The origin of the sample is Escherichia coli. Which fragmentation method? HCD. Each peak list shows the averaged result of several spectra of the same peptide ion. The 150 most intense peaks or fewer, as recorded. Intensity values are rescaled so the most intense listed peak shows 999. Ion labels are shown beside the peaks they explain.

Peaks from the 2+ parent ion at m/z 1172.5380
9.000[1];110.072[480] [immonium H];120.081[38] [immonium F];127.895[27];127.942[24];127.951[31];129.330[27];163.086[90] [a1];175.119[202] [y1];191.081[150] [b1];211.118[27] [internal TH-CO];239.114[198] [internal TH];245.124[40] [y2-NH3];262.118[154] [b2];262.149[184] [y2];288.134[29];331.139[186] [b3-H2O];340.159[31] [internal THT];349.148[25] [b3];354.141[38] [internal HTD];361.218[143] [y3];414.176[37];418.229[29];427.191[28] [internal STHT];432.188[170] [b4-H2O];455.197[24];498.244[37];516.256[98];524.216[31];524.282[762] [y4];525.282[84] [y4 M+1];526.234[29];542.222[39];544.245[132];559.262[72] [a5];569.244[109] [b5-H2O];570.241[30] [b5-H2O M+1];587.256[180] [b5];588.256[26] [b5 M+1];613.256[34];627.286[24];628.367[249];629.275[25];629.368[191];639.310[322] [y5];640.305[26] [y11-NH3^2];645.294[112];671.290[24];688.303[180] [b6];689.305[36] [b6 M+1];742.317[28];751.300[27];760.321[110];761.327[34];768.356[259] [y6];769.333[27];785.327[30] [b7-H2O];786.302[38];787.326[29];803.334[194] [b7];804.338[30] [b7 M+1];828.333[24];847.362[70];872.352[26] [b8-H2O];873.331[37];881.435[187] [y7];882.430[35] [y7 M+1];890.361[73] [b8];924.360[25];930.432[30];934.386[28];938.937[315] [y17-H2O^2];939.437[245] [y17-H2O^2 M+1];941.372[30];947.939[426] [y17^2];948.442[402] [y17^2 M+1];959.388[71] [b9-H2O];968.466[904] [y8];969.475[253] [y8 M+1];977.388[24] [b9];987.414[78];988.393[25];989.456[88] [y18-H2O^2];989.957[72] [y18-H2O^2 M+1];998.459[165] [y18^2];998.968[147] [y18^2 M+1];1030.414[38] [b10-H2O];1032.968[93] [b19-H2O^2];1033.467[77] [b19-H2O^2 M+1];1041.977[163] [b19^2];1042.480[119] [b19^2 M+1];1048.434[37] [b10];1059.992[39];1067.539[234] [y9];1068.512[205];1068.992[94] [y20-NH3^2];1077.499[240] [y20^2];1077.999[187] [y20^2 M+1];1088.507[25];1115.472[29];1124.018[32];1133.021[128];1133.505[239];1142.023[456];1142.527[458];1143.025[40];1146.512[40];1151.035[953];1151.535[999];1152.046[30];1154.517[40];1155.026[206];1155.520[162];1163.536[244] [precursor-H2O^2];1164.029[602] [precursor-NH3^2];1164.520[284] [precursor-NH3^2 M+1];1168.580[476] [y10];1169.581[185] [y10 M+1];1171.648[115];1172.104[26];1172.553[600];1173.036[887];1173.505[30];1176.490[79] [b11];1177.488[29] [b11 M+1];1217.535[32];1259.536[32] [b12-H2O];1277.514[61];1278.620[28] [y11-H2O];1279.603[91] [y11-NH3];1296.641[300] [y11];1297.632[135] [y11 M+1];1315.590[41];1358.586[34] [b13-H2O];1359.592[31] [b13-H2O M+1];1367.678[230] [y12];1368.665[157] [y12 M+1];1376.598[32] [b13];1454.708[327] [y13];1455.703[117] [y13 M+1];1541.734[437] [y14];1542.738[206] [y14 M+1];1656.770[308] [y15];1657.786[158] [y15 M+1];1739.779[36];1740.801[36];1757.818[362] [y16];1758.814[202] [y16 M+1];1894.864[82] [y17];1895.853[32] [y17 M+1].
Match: [Carbamyl]-FASTHTDSSAQTVSLEDYVSR (0.99)
PTMs: carbamylation on the N-terminus
Formula: C98H150N28O39
Theoretical neutral mass: 2343.0615 Da
Explained intensity: 65%
Bond coverage: 20 of 20
Protein: Chaperone protein HtpG (htpG, P0A6Z3)
Residues: 402-422